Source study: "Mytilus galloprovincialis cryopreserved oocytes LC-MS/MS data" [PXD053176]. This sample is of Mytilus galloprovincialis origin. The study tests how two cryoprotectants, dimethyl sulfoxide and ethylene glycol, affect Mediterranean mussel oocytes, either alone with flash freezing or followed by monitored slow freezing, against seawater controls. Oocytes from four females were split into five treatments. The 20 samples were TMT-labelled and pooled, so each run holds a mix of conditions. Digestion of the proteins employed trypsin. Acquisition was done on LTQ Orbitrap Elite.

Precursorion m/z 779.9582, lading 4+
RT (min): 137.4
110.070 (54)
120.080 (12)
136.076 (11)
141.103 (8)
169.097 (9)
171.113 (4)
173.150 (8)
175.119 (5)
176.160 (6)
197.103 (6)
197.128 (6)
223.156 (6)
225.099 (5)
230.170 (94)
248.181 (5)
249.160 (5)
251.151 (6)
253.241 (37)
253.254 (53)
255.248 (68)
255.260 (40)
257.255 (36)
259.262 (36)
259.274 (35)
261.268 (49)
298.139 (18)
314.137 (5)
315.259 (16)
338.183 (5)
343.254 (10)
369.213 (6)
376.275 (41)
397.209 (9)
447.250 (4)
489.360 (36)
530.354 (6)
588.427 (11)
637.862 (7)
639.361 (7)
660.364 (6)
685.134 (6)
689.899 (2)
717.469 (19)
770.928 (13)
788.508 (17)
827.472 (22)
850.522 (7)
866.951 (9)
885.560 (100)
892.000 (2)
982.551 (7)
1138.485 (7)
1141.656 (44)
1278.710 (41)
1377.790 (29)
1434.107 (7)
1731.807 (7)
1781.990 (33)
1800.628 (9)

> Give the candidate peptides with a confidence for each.
(tmt)-GVGPEK(tmt)DHVYLQLSHLPAEVLK(tmt), 99%

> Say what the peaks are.
- y1, 376.275
- y2, 489.360
- y3, 588.427
- y4, 717.469
- y5, 788.508
- y6, 885.560
- b7, 1141.656
- b8, 1278.710
- b9, 1377.790
- b10++, 770.928
- b11++, 827.472
- b12, 1781.990
- b14-H2O++, 982.551
- internal PA-CO, 141.103
- internal PA, 169.097
- internal SH-CO, 197.103
- internal HL-CO, 223.156
- internal SH, 225.099
- internal HL, 251.151
- internal PAE, 298.139
- internal LSH, 338.183
- internal PAEV, 397.209
- immonium H, 110.070
- immonium Y, 136.076
- whole tag, 230.170

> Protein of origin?
Succinate dehydrogenase (Ubiquinone) flavoprotein subunit (MGAL_10B018239, A0A8B6D2H6), residues 359 to 380.

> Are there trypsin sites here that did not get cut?
After K6; 1 in total.

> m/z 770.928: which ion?
At m/z 770.928 the ion is b10++, which denotes the first 10 residues (GVGPEKDHVY), charge 2+.

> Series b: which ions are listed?
b7, b8, b9, b10, b11 and b12.